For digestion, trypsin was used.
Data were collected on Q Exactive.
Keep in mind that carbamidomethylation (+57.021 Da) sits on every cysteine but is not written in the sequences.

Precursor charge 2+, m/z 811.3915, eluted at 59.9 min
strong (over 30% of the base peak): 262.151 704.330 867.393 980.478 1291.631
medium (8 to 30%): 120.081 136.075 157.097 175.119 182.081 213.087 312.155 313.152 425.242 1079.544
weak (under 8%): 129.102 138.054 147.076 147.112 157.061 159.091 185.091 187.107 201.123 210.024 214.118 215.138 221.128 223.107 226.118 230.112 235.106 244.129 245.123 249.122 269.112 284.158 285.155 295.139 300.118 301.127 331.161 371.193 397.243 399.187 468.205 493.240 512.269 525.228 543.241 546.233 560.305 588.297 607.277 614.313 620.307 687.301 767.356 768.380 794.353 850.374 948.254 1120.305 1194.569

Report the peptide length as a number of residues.
A total of 16 residues.

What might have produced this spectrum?
VGSSPDVLYPNSGSSR
Confidence in the match: 99%
Other candidates: none

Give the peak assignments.
- a2, 129.102
- imm. Y, 136.075
- b2, 157.097
- y1, 175.119
- SP internal, 185.091
- PD internal, 213.087
- b3-H2O, 226.118
- b3, 244.129
- y2-NH3, 245.123
- y2, 262.151
- SPD internal, 300.118
- PDV internal, 312.155
- b4-H2O, 313.152
- b4, 331.161
- SPDV internal, 399.187
- PDVL internal, 425.242
- y5, 493.240
- b6-H2O, 525.228
- b6, 543.241
- PDVLY internal, 588.297
- y6, 607.277
- y7-NH3, 687.301
- y7, 704.330
- y8-NH3, 850.374
- y8, 867.393
- y9, 980.478
- y10, 1079.544
- y11, 1194.569
- y12, 1291.631